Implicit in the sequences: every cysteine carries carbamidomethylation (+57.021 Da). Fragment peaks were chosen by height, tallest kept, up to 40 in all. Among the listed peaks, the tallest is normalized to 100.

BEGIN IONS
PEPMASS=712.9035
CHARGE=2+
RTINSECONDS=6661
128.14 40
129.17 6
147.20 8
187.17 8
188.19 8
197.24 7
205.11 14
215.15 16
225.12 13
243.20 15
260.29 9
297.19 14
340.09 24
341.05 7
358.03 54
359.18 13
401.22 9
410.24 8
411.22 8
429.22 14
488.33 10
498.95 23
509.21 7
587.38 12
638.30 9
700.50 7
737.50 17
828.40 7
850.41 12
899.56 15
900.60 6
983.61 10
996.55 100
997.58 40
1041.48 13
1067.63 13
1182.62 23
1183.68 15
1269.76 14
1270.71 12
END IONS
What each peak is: 147.20 -> y1 +K | 260.29 -> y2 +L | 488.33 -> y4 +EV | 587.38 -> y5 +V | 700.50 -> y6 +I | 828.40 -> y7 +Q | 899.56 -> y8 +A | 996.55 -> y9 +P | 498.95 -> y9^2+ | 1067.63 -> y10 +A | 1182.62 -> y11 +D | 1269.76 -> y12 +S | 243.20 -> b2 +[Acetyl]-IS | 358.03 -> b3 +D | 429.22 -> b4 +A | 225.12 -> b2-H2O | 340.09 -> b3-H2O | 509.21 -> b5-NH3 | 128.14 -> a1 | 215.15 -> a2 | 401.22 -> a4 | 900.60 -> y8 isotope | 997.58 -> y9 isotope | 1183.68 -> y11 isotope | 1270.71 -> y12 isotope
Peptide: [Acetyl]-ISDAPAQIVEVLK
Match confidence: more likely than not, 75%

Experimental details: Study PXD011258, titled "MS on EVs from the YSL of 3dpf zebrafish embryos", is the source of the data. Biological source: Danio rerio. Sample details: material: extracellular vesicles. The proteins underwent trypsin digestion. Peptides were fragmented with HCD and the spectra were recorded on LTQ Orbitrap. Fragment tolerance: 0.5 m/z.